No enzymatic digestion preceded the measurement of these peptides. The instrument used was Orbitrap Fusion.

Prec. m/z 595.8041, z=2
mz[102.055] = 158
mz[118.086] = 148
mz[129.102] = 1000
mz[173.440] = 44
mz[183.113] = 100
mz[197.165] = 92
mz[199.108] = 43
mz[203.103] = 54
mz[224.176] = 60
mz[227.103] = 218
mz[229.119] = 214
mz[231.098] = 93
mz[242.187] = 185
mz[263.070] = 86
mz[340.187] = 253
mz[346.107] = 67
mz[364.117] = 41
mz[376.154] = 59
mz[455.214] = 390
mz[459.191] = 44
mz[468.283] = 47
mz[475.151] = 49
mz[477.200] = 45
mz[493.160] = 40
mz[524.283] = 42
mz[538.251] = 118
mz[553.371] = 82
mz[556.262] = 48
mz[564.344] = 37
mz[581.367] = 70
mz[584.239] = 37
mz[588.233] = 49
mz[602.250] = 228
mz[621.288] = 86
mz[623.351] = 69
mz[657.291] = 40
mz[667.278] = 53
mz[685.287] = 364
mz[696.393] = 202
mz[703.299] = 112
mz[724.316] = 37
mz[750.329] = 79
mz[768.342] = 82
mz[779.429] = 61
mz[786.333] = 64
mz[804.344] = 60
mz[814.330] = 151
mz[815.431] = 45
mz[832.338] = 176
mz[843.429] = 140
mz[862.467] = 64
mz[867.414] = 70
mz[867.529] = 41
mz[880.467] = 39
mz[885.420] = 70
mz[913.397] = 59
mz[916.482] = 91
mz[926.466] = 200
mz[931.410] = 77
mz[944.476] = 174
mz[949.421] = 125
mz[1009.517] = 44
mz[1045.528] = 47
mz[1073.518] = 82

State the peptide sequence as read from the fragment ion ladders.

The 2+ precursor ion, m/z 595.8041, has neutral mass 1189.594 Da.

The b-ion series, read from the N-terminus, with a start of 1.007 (one proton):
b2 242.187: +241.180 = possibly K + L/I
b4 468.283: +226.096 = possibly E + P
b5 581.367: +113.084 = L/I
b6 696.393: +115.026 = D
b7 843.429: +147.036 = M(+15.99)
b8 944.476: +101.047 = T
b9 1073.518: +129.042 = E
From: last b ion; to: whole peptide (MH+ - H2O); difference: 99.07 = V

Putting the steps together: [241.180][226.096]LDM[Oxidation]TEV. This is not a full sequence. Any L could be I.

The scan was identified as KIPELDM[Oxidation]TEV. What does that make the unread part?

The gap of 241.180 is KI, calculated 241.179.
The gap of 226.096 is PE, calculated 226.095.
The peptide's calculated mass is 1189.590 Da.

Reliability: firm
Peak assignments: 102.055 -> immonium E; 118.086 -> y1; 224.176 -> b2-H2O; 229.119 -> y2-H2O; 242.187 -> b2; 340.187 -> b6-NH3++; 346.107 -> DM[Oxidation]T-H2O internal; 364.117 -> DM[Oxidation]T internal; 376.154 -> LDM[Oxidation] internal; 455.214 -> PELD internal; 468.283 -> b4; 477.200 -> y4-H2O; 493.160 -> DM[Oxidation]TE internal; 553.371 -> a5; 564.344 -> b5-NH3; 581.367 -> b5; 602.250 -> PELDM[Oxidation] internal; 696.393 -> b6; 703.299 -> PELDM[Oxidation]T internal; 779.429 -> b7-CH4SO; 815.431 -> a7; 843.429 -> b7; 885.420 -> y8-CH4SO; 916.482 -> a8; 926.466 -> b8-H2O; 931.410 -> y8-H2O; 944.476 -> b8; 949.421 -> y8; 1009.517 -> b9-CH4SO; 1045.528 -> a9; 1073.518 -> b9